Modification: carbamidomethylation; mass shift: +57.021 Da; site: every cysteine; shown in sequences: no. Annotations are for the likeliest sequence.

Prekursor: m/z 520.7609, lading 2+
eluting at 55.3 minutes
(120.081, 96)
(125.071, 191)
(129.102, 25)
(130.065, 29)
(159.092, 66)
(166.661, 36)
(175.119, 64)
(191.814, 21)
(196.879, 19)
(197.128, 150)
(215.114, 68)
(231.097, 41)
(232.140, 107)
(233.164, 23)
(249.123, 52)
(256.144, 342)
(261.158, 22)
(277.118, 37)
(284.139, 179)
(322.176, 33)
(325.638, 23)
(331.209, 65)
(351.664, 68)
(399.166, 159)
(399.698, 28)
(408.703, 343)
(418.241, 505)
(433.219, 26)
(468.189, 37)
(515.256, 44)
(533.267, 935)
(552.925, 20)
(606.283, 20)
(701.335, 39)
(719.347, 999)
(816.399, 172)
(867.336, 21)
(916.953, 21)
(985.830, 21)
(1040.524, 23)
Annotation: {"175.119": "y1 +R", "232.140": "y2 +G", "331.209": "y3 +V", "418.241": "y4 +S", "533.267": "y5 +D", "719.347": "y6 +W", "816.399": "y7 +P", "408.703": "y7^2", "322.176": "b3 +[-17.0265]-QLP", "215.114": "y2-NH3", "515.256": "y5-H2O", "701.335": "y6-H2O", "351.664": "y6-NH3^2", "399.698": "y7-H2O^2", "197.128": "a2", "256.144": "int(PW-CO)", "284.139": "int(PW)", "399.166": "int(PWD)", "159.092": "immonium W"}
First choice: [-17.0265]-QLPWDSVGR
Probability correct: 0.99
Mods: cyclisation to pyroglutamate on the N-terminus; Error: -1.4 ppm; Bond coverage: 7 of 8; Protein match: Hydroxymethylglutaryl-CoA synthase, mitochondrial (HMGCS2, P54868); Position in protein: 118-126; Protein's organism: Homo sapiens

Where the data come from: Material from Homo sapiens was analysed. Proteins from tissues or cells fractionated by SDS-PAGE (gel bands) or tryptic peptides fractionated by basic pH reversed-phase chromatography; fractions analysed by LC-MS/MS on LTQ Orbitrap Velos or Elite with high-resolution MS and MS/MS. Recorded for this sample: clinical group: histologically normal; time: adult; material: liver; extract: basic reversed-phase peptide fractionation; method: basic reversed-phase fractionation, LTQ Orbitrap Velos; fraction: 25. Fragmentation technique: HCD.